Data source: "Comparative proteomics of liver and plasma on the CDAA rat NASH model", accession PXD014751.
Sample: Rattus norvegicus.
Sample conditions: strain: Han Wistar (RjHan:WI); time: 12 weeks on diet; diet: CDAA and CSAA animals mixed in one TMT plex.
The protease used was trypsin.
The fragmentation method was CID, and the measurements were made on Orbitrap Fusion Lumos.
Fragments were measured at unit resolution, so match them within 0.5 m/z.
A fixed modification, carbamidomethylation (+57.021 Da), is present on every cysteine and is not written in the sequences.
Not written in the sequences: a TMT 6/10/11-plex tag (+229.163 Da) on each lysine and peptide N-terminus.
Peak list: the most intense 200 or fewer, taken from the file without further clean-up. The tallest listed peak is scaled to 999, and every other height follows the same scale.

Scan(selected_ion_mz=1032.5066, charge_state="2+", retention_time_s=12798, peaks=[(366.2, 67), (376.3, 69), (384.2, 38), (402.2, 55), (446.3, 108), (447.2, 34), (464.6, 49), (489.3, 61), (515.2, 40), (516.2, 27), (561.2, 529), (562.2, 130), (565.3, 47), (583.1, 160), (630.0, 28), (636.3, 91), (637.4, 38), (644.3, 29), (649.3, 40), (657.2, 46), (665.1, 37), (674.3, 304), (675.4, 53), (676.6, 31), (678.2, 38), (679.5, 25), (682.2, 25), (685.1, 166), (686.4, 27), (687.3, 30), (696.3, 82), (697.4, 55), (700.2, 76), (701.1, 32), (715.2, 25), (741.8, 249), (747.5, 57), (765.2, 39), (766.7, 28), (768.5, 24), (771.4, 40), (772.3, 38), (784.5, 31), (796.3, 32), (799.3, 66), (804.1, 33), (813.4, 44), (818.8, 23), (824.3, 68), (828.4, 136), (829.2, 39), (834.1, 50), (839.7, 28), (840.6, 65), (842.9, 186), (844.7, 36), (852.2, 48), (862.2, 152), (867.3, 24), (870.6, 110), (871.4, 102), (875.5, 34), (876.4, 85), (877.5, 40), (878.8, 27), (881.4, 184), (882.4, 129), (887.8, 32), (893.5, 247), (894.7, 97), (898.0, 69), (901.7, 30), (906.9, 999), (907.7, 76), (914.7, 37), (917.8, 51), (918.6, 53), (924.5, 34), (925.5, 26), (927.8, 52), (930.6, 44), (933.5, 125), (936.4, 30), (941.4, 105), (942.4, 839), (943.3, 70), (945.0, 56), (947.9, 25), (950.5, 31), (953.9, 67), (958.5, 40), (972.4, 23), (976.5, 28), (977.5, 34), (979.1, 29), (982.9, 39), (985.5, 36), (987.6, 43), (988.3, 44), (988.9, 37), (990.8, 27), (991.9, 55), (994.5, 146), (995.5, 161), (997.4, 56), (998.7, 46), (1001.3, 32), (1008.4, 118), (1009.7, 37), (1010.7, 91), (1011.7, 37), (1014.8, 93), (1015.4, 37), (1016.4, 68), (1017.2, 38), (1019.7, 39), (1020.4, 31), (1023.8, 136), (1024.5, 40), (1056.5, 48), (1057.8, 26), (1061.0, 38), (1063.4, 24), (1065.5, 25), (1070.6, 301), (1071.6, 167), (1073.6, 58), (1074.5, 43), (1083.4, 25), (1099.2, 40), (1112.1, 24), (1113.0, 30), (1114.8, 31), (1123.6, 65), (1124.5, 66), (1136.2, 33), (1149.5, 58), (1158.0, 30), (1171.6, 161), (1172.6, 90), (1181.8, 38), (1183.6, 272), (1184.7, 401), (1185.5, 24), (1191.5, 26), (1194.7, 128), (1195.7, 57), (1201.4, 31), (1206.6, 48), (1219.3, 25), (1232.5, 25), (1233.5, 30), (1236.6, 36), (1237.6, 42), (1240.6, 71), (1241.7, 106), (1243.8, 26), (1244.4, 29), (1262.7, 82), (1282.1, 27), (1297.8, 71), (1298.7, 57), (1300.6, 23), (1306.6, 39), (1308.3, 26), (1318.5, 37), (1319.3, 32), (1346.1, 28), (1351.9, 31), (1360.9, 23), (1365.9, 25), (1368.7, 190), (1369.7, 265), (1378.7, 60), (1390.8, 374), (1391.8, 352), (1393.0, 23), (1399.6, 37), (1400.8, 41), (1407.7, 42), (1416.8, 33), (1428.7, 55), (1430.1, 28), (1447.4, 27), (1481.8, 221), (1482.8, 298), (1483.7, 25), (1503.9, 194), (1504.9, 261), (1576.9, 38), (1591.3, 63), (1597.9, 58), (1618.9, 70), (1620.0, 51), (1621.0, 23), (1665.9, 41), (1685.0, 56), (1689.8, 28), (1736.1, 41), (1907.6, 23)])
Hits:
* YSGQYLELGGAIDSGAAY (confidence 90%)
PTMs: only the fixed ones
Monoisotopic mass: 2063.0050 Da
Share of listed intensity explained: 17%
Bond coverage: 9 of 17
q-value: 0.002
Peptide ends: one end was not made by the enzyme
Peak identities: 583.1 y6 | 696.3 y7 | 824.3 y9 | 828.4 b5 | 829.2 b5 isotope | 881.4 y10 | 882.4 y10 isotope | 924.5 b6-NH3 | 925.5 b6-NH3 isotope | 941.4 b6 | 976.5 y11-H2O | 994.5 y11 | 1023.8 precursor-H2O^2+ | 1070.6 b7 | 1071.6 b7 isotope | 1183.6 b8 | 1236.6 y13 | 1240.6 b9 | 1297.8 b10 | 1298.7 b10 isotope | 1368.7 b11 | 1399.6 y14 | 1400.8 y14 isotope | 1481.8 b12 | 1665.9 b14-H2O